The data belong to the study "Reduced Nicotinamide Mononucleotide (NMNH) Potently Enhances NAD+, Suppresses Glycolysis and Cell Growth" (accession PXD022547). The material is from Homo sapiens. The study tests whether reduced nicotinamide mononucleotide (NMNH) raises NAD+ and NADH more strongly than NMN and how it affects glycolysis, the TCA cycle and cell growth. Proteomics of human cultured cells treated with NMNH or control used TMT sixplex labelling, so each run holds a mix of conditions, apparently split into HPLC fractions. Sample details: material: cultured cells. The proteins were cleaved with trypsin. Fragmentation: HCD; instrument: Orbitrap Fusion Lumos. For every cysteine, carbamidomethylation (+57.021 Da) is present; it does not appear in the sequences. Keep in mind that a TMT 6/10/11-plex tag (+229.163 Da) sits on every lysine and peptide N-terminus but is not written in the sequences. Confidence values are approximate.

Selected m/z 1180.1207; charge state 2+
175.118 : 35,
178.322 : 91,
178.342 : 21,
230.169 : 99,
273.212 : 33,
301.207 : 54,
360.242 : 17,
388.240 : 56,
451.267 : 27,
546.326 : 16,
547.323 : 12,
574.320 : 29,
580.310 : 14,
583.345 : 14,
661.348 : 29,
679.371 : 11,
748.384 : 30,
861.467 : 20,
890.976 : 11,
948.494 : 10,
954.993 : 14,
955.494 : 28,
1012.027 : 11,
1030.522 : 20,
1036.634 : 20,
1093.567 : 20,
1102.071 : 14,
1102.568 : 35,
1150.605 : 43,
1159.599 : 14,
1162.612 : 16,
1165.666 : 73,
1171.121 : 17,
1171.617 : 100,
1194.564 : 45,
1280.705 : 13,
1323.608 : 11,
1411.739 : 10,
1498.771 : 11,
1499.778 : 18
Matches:
#1 ASWSSLSMDEKVELYR (99%)
PTMs: only the fixed ones | Chemical formula: C99[13C]8H169N23[15N]2O32S | Calculated mass: 2358.2295 Da | Matched intensity: 72% | Bonds covered: 14 of 15 | Protein's organism: Homo sapiens | Precursor neutral mass: 2358.227 Da | Order not shown by the fragments: L14-Y15
Identified fragments: parent-NH3(2+) = 1171.617 | tag ion = 230.169 | y7 = 1165.666 | b2 = 388.240 | b1 = 301.207 | b9 = 1194.564 | y1 = 175.118 | a1 = 273.212 | b5 = 748.384 | b3 = 574.320 | b4 = 661.348 | b13(2+) 13C = 955.494 | y3 = 451.267 | b6 = 861.467 | y6 = 1036.634 | y10 13C = 1499.778 | parent-H2O(2+) = 1171.121 | a2 = 360.242 | a3 = 546.326 | y4 = 580.310 | b13(2+) = 954.993 | y8 = 1280.705 | b10 = 1323.608 | y10 = 1498.771 | y5 = 679.371 | y9 = 1411.739 | b7 = 948.494